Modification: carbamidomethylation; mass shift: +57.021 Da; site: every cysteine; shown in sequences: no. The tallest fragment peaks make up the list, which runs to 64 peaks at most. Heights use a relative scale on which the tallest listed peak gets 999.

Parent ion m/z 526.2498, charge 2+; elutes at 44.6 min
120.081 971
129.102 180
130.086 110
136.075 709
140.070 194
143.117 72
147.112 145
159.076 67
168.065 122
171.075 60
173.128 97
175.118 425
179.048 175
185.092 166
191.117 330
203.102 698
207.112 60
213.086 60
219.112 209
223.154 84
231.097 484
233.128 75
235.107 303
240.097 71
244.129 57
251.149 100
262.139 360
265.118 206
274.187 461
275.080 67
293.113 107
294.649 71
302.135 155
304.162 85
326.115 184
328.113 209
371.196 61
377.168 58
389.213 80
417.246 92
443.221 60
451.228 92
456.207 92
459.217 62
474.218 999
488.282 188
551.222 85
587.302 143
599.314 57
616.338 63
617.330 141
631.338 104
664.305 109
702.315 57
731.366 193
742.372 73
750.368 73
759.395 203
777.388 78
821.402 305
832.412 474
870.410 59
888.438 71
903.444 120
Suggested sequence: TEAYLPDDK (confidence 99%)
PTMs: none
Matched intensity: 40%
Bonds covered: 7 of 8
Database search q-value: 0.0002
Protein match: Protein transport protein Sec16A (SEC16A, O15027)
Position in protein: 2119-2127
Organism: Homo sapiens
Precursor neutral mass: 1050.485 Da
Fragment matches:
147.11 y1
262.14 y2
377.17 y3
474.22 y4
587.30 y5
750.37 y6
821.40 y7
231.10 b2
302.14 b3
129.10 y1-H2O
130.09 y1-NH3
244.13 y2-H2O
456.21 y4-H2O
213.09 b2-H2O
203.10 a2
328.11 PDD internal
136.08 immonium Y

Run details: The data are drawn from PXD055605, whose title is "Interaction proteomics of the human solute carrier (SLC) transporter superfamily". Organism(s): Homo sapiens. Experimental condition: strain: HEK 293 Jump In T-REx; material: cells; genotype: overexpression of strep-HA-tagged SLC15A3; treatment: doxycycline induction; dose: 1 µg/mL doxycycline; time: 24 h induction; medium: high-glucose DMEM with 10% FBS; extract: StrepTactin affinity purification. Digestion was done with trypsin. The instrument in this experiment was Q Exactive; ions were fragmented by HCD.